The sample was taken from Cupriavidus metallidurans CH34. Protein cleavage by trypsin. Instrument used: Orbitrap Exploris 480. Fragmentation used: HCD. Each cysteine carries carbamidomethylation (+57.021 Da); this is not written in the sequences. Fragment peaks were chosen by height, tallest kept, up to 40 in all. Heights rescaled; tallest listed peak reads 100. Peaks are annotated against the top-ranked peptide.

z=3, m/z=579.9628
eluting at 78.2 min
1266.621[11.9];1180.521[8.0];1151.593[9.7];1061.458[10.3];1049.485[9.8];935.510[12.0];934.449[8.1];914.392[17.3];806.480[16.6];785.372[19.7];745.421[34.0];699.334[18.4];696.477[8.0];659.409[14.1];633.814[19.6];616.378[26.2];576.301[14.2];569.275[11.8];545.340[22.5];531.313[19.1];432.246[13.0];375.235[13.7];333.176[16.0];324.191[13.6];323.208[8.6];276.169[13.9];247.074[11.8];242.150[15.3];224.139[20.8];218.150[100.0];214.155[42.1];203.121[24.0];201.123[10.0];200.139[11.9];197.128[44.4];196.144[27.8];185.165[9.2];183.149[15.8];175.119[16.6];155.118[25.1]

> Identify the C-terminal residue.
Residue: lysine (K).

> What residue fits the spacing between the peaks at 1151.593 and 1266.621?
The step is 115.028; aspartate (D) has residue mass 115.027 and matches it.

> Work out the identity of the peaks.
y(2)-H2O 200.139, y(2)-NH3 201.123, a(2) 214.155, y(2) 218.150, b(2)-H2O 224.139, b(2) 242.150, MD internal 247.074, FK internal 276.169, b(3)-H2O 323.208, b(3)-NH3 324.191, y(3) 333.176, y(4) 432.246, y(5) 531.313, b(5)-H2O 569.275, y(10)++ 576.301, y(11)++ 633.814, y(6) 659.409, y(12)++ 699.334, y(7) 806.480, b(8)-H2O 914.392, b(9)-H2O 1061.458, y(10) 1151.593, y(11) 1266.621

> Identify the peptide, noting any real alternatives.
  QLVMDSEEFKVVDAK | confident
Likely co-fragmented peptide: LKMPEGEPIEAGIVTR [z=3] - y(1) 175.119, y(3) 375.235, y(5) 545.340, y(6) 616.378, y(7) 745.421